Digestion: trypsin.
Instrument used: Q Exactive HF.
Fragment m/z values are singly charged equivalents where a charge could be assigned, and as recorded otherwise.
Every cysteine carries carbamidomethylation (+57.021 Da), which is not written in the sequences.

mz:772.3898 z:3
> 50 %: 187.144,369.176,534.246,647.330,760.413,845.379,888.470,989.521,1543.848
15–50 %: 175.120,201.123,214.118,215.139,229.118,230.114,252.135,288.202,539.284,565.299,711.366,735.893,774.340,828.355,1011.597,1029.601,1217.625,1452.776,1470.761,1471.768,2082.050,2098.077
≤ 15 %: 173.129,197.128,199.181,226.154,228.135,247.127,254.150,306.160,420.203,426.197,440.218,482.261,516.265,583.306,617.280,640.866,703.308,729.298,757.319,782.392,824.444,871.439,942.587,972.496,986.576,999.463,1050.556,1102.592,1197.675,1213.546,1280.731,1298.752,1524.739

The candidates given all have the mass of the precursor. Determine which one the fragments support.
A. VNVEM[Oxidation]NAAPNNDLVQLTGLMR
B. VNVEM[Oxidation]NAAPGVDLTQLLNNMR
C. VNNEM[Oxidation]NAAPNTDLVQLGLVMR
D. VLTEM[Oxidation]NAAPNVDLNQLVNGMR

Candidate B. Series b and y, matched ions: 8 for A, 18 for B, 3 for C and 2 for D.

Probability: 99%
Peak identities: 647.33 (y5) | 760.41 (y6) | 534.25 (y4) | 888.47 (y7) | 845.38 (b8) | 369.18 (int(PGVD)) | 989.52 (y8) | 187.14 (int(LT-28)) | 828.36 (b8-17) | 1452.78 (y13-18) | 1217.63 (y10) | 215.14 (int(LT)) | 774.34 (b7) | 735.89 (y13^2) | 201.12 (int(VE-28)) | 214.12 (b2) | 1471.77 (y13 isotope) | 175.12 (y1) | 229.12 (int(VE)) | 1470.76 (y13) | 230.11 (int(TQ)) | 871.44 (y7-17) | 306.16 (y2) | 583.31 (int(PGVDLT)) | 420.20 (y3) | 482.26 (int(PGVDL)) | 703.31 (b6) | 1102.59 (y9) | 757.32 (b7-17) | 254.15 (int(PGV)) | 197.13 (int(LT-18)) | 228.14 (int(LN)) | 999.46 (b10) | 1213.55 (b12) | 972.50 (y8-17)